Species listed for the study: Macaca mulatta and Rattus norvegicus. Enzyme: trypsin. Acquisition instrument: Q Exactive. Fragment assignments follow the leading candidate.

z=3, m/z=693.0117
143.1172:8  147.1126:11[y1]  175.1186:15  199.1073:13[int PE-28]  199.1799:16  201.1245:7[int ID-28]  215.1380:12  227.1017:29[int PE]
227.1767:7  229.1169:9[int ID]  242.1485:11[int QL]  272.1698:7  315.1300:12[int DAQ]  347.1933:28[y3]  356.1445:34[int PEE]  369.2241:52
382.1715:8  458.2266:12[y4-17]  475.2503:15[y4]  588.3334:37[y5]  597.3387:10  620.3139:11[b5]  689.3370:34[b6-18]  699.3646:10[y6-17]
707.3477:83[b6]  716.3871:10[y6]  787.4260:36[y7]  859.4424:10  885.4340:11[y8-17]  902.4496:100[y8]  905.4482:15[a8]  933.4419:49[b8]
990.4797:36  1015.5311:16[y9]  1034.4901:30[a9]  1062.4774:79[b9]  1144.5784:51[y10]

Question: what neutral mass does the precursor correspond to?
2076.013 Da, the result of (m/z minus 1.00728) times 3.

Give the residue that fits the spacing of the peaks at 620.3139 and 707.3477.
The two peaks differ by 87.0338; this matches serine (S), residue mass 87.0320.

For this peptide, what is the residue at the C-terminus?
Lysine (K).

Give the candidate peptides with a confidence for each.
ARQYTSPEEIDAQLQAEK
Reliability: 0.99

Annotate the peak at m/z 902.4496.
At m/z 902.4496 the ion is y8, which denotes the last 8 residues (DAQLQAEK), charge 1+.